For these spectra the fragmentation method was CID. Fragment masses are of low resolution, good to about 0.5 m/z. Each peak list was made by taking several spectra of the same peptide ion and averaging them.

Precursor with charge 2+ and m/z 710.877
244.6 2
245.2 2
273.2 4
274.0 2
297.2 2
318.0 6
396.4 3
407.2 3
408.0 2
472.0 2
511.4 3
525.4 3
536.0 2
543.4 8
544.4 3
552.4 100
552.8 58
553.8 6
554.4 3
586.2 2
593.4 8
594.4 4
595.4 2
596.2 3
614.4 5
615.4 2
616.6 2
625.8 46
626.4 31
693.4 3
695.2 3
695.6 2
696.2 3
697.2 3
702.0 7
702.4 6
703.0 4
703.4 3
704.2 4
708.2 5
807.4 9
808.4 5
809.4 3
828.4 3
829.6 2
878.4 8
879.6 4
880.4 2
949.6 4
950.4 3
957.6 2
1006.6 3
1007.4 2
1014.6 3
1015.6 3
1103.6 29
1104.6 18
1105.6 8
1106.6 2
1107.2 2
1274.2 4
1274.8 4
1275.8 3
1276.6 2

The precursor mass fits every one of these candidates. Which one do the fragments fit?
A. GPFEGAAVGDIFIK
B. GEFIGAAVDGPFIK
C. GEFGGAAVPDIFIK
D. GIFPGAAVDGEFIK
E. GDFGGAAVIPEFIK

D, GIFPGAAVDGEFIK. Matched b and y fragment ions: 4 for A, 4 for B, 4 for C, 18 for D and 4 for E.

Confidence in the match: 99%
Fragment ions: 407.2 y(3), 593.4 y(5), 807.4 y(7), 878.4 y(8), 949.6 y(9), 1006.6 y(10), 1103.6 y(11), 552.4 y(11) 2+, 625.8 y(12) 2+, 543.4 b(6), 614.4 b(7), 828.4 b(9), 1014.6 b(11), 1274.8 b(13), 525.4 b(6)-H2O, 596.2 b(7)-H2O, 544.4 b(6) 13C, 594.4 y(5) 13C, 615.4 b(7) 13C, 808.4 y(7) 13C, 879.6 y(8) 13C, 950.4 y(9) 13C, 1007.4 y(10) 13C, 1015.6 b(11) 13C, 1104.6 y(11) 13C, 1275.8 b(13) 13C